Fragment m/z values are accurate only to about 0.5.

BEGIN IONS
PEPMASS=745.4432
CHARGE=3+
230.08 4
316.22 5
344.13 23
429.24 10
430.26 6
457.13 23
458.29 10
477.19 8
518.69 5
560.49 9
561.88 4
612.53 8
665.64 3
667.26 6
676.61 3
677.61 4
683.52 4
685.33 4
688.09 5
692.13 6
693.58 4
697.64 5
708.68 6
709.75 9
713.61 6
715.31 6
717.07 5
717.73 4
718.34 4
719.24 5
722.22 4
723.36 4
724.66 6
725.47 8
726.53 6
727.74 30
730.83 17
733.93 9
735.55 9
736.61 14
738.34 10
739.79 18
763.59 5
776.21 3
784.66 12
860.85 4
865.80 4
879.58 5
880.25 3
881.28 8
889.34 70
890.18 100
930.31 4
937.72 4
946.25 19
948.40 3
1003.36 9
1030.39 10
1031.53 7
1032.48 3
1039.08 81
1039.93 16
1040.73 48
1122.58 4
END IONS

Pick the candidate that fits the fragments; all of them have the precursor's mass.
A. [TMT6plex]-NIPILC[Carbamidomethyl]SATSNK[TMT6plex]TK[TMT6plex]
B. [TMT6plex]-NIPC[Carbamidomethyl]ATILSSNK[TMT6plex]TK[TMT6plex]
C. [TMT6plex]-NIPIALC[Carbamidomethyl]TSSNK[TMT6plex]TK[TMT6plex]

C, i.e. [TMT6plex]-NIPIALC[Carbamidomethyl]TSSNK[TMT6plex]TK[TMT6plex]. How many b and y ions does each candidate match? 12 for A, 12 for B and 16 for C.

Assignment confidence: secure, 99%
Matched peaks: a1 at 316.22, b1 at 344.13, a2 at 429.24, b2 at 457.13, y2 at 477.19, y7++ at 612.53, b4 at 667.26, b5 at 738.34, y10++ at 784.66, b12++ at 879.58, y12++ at 889.34, y13++ at 946.25, y4 at 948.40, y6 at 1122.58